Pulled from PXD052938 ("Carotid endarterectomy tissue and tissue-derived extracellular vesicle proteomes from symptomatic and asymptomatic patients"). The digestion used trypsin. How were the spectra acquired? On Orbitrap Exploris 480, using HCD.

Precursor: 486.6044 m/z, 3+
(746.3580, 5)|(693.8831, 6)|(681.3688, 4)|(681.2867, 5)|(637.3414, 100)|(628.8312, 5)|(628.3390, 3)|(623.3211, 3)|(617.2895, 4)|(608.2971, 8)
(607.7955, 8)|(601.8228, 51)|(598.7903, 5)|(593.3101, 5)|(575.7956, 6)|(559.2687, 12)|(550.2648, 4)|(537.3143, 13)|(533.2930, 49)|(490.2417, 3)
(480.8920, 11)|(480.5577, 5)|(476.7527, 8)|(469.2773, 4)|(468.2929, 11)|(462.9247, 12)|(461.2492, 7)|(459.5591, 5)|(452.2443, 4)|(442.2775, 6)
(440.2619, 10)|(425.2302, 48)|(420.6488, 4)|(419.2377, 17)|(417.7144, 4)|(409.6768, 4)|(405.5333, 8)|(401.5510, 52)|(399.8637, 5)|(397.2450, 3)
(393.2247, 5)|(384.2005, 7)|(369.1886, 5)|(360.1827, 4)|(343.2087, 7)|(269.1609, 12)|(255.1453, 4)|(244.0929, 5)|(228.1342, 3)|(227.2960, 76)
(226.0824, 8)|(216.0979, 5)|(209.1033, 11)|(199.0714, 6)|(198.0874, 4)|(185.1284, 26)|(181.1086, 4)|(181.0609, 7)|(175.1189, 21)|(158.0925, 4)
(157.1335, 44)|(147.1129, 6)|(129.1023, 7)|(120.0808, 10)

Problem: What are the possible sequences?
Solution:
  ALAHLDRGSPPPAR: firm, 99%

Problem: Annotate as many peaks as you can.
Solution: 157.1335 a2; 158.0925 y1-NH3; 175.1189 y1; 181.1086 int. AH-CO; 185.1284 b2; 209.1033 int. AH; 269.1609 y5²⁺; 343.2087 y3; 393.2247 b4; 401.5510 y11³⁺; 419.2377 y8²⁺; 425.2302 y12³⁺; 440.2619 y4; 452.2443 b9-H2O²⁺; 461.2492 b9²⁺; 462.9247 y13³⁺; 476.7527 y9²⁺; 533.2930 y10²⁺; 537.3143 y5; 593.3101 y11-NH3²⁺; 601.8228 y11²⁺; 628.3390 y12-H2O²⁺; 628.8312 y12-NH3²⁺; 637.3414 y12²⁺; 681.3688 y7; 693.8831 y13²⁺